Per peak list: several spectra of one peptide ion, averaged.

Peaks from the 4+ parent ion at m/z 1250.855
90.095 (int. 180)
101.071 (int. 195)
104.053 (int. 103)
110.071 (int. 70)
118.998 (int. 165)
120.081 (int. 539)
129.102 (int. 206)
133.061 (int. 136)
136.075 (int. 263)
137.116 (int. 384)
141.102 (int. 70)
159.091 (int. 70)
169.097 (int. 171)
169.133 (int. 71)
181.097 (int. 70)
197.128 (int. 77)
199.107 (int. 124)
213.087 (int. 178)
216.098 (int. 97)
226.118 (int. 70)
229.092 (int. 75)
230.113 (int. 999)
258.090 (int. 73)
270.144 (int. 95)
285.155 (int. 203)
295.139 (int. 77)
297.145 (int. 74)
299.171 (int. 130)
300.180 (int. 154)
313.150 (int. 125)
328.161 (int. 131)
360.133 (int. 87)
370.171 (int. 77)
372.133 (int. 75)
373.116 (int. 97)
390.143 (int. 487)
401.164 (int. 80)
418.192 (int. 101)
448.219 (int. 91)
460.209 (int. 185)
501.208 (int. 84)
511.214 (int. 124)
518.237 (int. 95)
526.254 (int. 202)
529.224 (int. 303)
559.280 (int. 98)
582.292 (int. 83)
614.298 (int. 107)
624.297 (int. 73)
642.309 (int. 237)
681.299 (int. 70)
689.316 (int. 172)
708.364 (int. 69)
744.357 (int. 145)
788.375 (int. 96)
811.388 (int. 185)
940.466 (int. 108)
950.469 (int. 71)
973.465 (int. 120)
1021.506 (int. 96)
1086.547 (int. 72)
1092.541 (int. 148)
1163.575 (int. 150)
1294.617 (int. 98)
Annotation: 230.11 y(2); 120.08 imm F; 390.14 y(3); 529.22 int. PTDSQ; 136.08 imm Y; 642.31 int. PTDSQI; 285.16 int. GQV; 101.07 a(2); 213.09 y(2)-NH3; 133.06 y(1); 328.16 int. GGNV; 299.17 int. IGQ; 313.15 int. PSQ; 940.47 b(9); 614.30 int. PSQGML; 104.05 imm M; 373.12 y(3)-NH3; 518.24 y(4); 448.22 int. GQVY; 501.21 y(4)-NH3; 401.16 int. PTDS; 295.14 int. PSQ-H2O; 370.17 int. PSQG; 372.13 y(3)-H2O; 229.09 int. GGN; 681.30 y(5)
Possible sequences:
  GAANDLRNQAAAM(ox)GGNVIYGISSPSQGMLSSFVPTDSQIIGQVYKC(cam)PN	long shot, 35%
  GAANDLRNQAAAMGGNVIYGISSPSQGM(ox)LSSFVPTDSQIIGQVYKC(cam)PN	long shot, 25%
The peaks do not settle the modification site.

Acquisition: This one is from Escherichia coli. Spectra were acquired by HCD fragmentation.